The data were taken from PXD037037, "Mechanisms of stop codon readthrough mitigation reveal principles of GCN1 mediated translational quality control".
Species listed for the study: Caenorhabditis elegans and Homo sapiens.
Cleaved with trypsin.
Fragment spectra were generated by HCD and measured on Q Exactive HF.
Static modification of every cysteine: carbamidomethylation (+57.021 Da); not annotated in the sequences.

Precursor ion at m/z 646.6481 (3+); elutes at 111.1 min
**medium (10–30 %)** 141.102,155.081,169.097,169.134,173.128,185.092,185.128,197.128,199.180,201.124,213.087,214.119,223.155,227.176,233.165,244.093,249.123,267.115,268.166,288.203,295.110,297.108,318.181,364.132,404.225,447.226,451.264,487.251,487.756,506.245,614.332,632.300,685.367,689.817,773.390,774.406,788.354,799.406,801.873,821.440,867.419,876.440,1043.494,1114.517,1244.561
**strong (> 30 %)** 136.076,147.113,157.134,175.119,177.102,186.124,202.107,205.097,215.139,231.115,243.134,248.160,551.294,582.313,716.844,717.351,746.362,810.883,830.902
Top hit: GFLELDQQMRVDEETK (99%)
PTMs: none
Monoisotopic mass: 1936.9200 Da
Mass error: +1.3 ppm
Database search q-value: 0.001
Source protein: Probable protein phosphatase 2C T23F11.1 (ppm-2, P49596)
Precursor neutral mass: 1936.922 Da
Order not shown by the fragments: G1-F2, Q7-M9, R10-D12
Labelled peaks: 147.11 = y(1) | 248.16 = y(2) | 506.25 = y(4) | 876.44 = y(7) | 632.30 = y(10) 2+ | 689.82 = y(11) 2+ | 746.36 = y(12) 2+ | 810.88 = y(13) 2+ | 867.42 = y(14) 2+ | 205.10 = b(2) | 318.18 = b(3) | 447.23 = b(4) | 716.84 = b(12) 2+ | 801.87 = y(13)-H2O 2+ | 177.10 = a(2) | 717.35 = b(12) 2+ iso1